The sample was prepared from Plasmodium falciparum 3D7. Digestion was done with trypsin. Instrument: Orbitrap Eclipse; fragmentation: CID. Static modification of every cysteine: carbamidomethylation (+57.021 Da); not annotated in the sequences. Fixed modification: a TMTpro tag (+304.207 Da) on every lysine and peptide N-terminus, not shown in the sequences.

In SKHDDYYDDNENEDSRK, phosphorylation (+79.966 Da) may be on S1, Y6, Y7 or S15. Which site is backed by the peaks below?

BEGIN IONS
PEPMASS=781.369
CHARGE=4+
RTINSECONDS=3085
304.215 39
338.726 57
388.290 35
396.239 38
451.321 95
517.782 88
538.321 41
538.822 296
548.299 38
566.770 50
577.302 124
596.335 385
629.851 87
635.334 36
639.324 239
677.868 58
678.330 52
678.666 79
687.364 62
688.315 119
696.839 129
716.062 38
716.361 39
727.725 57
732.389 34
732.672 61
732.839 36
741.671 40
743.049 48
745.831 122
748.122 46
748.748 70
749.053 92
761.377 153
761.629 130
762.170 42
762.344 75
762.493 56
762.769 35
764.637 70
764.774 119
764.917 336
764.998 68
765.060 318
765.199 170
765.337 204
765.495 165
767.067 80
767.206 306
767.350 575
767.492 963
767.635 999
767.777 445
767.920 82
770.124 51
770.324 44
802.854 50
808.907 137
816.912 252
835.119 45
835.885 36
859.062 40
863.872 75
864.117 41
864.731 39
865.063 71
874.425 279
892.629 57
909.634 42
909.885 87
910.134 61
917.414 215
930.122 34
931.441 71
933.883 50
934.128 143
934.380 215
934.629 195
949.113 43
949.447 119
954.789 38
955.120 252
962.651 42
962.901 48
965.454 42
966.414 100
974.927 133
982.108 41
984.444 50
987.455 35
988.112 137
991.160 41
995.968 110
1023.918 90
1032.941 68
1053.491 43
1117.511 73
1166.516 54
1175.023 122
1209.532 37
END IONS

When tested against y9++ at 745.831, b8++ at 816.912 and b9++ at 874.425, the placement at S15 holds and the placement at Y7 does not. Checked against y9++ at 745.831, b8++ at 816.912 and b9++ at 874.425: S15 fits, no fit for Y6. Evidence: b4++ at 538.822, b5++ at 596.335 and b9++ at 874.425. Fits S15. Does not fit S1. The site is S15, and the peptide is written SKHDDYYDDNENEDS[+79.9663]RK.

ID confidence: 99%
Interpreted peaks: 451.321 y1+, 304.215 y2++, 566.770 y6++, 688.315 y8++, 745.831 y9++, 1023.918 y13++, 538.822 b4++, 596.335 b5++, 677.868 b6++, 816.912 b8++, 874.425 b9++, 931.441 b10++, 995.968 b11++, 1117.511 b13++, 1175.023 b14++, 338.726 y3-H3PO4++, 396.239 y4-H3PO4++, 517.782 y6-H3PO4++, 639.324 y8-H3PO4++, 696.839 y9-H3PO4++, 835.885 y11-H3PO4++, 917.414 y12-H3PO4++, 974.927 y13-H3PO4++, 987.455 b11-NH3++, 1166.516 b14-NH3++, 1209.532 b15-H3PO4++